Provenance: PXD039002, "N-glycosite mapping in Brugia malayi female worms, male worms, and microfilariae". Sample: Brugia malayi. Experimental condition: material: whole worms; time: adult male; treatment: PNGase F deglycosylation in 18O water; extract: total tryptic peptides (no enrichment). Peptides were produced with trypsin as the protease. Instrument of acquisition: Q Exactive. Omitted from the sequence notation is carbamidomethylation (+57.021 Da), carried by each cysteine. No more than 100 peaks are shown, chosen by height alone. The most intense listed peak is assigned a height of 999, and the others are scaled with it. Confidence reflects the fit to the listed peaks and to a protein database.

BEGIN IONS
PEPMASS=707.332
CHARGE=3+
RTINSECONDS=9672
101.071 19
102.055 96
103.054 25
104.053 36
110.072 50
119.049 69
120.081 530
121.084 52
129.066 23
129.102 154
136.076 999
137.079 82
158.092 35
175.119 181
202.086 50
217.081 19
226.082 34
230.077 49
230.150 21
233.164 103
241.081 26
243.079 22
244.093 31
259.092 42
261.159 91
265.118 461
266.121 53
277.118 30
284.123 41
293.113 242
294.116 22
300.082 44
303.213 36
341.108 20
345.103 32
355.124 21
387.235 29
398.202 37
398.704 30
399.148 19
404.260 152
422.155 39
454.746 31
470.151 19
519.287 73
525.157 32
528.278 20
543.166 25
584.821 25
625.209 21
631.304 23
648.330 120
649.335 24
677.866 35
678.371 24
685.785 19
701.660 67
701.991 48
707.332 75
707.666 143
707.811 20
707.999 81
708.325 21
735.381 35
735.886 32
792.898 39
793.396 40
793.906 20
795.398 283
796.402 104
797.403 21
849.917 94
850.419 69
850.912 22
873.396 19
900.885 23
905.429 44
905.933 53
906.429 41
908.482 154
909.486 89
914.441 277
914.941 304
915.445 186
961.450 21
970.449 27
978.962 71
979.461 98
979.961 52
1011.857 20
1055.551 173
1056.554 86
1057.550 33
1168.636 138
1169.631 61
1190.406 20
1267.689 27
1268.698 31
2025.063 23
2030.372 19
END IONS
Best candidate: YEENDDSVLFLFEDTKR
Assignment confidence: 0.99
Mods: none
Chemical formula: C94H138N22O34
Monoisotopic mass: 2118.9746 Da
Cleavages seen: 15 of 16
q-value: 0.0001
Observed mass: 2118.974 Da
Residues whose order the peaks leave open: S7-V8
Ions assigned:
Imm-E: 102.055
Imm-F: 120.081
Imm-F+i: 121.084
Imm-Y: 136.076
Imm-Y+i: 137.079
y1-NH3: 158.092
y1: 175.119
internal DT: 217.081
internal EN-H2O: 226.082
internal ND: 230.077
internal TK: 230.150
internal LF-CO: 233.164
internal EE-H2O: 241.081
internal EN: 244.093
internal EE: 259.092
internal LF: 261.159
a2: 265.118
a2+i: 266.121
internal FE: 277.118
b2: 293.113
b2+i: 294.116
y2: 303.213
internal NDD: 345.103
y3-NH3: 387.235
y6(2+): 398.202
y6(2+)+i: 398.704
y3: 404.260
b3: 422.155
y7(2+): 454.746
y4: 519.287
y8(2+): 528.278
y9(2+): 584.821
y5-NH3: 631.304
y5: 648.330
y5+i: 649.335
y11(2+): 677.866
y11(2+)+i: 678.371
precursor-NH3(3+): 701.660
precursor-NH3(3+)+i: 701.991
precursor(3+): 707.332
precursor(3+)+i: 707.666
precursor(3+)+2i: 707.999
y12(2+): 735.381
y12(2+)+i: 735.886
y13(2+): 792.898
y13(2+)+i: 793.396
y6: 795.398
y6+i: 796.402
y6+2i: 797.403
y14(2+): 849.917
y14(2+)+i: 850.419
y15-H2O(2+): 905.429
y15-H2O(2+)+i: 905.933
y15-H2O(2+)+2i: 906.429
y7: 908.482
y7+i: 909.486
y15(2+): 914.441
y15(2+)+i: 914.941
y15(2+)+2i: 915.445
y16-NH3(2+): 970.449
y16(2+): 978.962
y16(2+)+i: 979.461
y16(2+)+2i: 979.961
y8: 1055.551
y8+i: 1056.554
y8+2i: 1057.550
y9: 1168.636
y9+i: 1169.631